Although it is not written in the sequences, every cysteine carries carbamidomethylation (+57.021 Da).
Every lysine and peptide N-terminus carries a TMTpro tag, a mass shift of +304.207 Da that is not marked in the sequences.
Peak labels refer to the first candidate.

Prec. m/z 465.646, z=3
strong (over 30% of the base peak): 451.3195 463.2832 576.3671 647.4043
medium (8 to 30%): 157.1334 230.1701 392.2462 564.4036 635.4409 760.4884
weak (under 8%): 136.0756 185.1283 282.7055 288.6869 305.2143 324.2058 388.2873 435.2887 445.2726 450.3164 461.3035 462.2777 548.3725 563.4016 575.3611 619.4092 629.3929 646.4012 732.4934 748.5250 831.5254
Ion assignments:
ion	m/z
y1	451.3195
y2	564.4036
y2++	282.7055
y3	635.4409
y4	748.5250
b1	392.2462
b2	463.2832
b3	576.3671
b4	647.4043
b5	760.4884
b6	831.5254
b2-H2O	445.2726
b4-H2O	629.3929
a2	435.2887
a3	548.3725
a4	619.4092
a5	732.4934
AL-CO internal	157.1334
AL internal	185.1283
intact tag	305.2143
Call: SALALAIK
ID confidence: almost certain
Monoisotopic mass: 1393.9154 Da
Explained intensity: 92%
Cleavages seen: 7 of 7
From protein: Proteasome subunit alpha type-4 (PSMA4, P25789)
Neutral mass: 1393.916 Da
Residues whose order the peaks leave open: none

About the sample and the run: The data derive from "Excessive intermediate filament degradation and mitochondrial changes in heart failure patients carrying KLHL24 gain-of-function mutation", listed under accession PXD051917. The sample was taken from Homo sapiens. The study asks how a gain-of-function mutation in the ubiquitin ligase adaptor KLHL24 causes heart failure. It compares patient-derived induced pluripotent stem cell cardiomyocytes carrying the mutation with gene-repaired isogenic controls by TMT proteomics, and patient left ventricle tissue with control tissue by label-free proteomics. Proteins were digested with trypsin. Instrument: Orbitrap Exploris 480; fragmentation: HCD.